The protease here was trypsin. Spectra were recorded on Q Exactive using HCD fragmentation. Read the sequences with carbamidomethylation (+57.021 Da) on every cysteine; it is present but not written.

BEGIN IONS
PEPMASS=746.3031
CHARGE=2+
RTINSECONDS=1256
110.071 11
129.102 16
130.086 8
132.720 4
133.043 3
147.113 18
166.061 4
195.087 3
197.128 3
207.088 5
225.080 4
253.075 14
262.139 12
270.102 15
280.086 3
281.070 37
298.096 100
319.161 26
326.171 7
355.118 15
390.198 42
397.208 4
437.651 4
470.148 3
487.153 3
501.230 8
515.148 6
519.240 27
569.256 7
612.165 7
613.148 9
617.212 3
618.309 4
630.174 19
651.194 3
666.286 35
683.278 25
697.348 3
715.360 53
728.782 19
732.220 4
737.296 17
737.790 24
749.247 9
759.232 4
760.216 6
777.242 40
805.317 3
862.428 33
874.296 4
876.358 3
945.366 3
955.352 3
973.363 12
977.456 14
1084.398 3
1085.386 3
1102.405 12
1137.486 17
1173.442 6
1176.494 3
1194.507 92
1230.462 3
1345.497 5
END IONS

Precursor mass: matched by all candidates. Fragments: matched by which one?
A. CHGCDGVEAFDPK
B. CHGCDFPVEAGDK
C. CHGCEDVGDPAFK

Candidate B. b and y ions matched to peaks: 12 for A, 24 for B and 11 for C.

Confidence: near certain, 99%
Peaks accounted for: [(110.071, "immonium H"), (129.102, "y1-18"), (130.086, "y1-17"), (133.043, "a1"), (147.113, "y1"), (195.087, "internal-HG"), (197.128, "internal-PV"), (262.139, "y2"), (270.102, "a2"), (280.086, "b2-18"), (298.096, "b2"), (319.161, "y3"), (326.171, "internal-PVE"), (355.118, "b3"), (390.198, "y4"), (397.208, "internal-PVEA"), (437.651, "b7^2"), (487.153, "a4"), (501.230, "y5-18"), (515.148, "b4"), (519.240, "y5"), (569.256, "internal-PVEAGD"), (612.165, "b5-18"), (618.309, "y6"), (630.174, "b5"), (666.286, "y12^2"), (697.348, "y7-18"), (715.360, "y7"), (737.296, "p-18^2"), (737.790, "p-17^2"), (749.247, "a6"), (759.232, "b6-18"), (777.242, "b6"), (862.428, "y8"), (874.296, "b7"), (945.366, "a8"), (955.352, "b8-18"), (973.363, "b8"), (977.456, "y9"), (1084.398, "b9-18"), (1102.405, "b9"), (1137.486, "y10"), (1173.442, "b10"), (1176.494, "y11-18"), (1194.507, "y11"), (1230.462, "b11"), (1345.497, "b12")]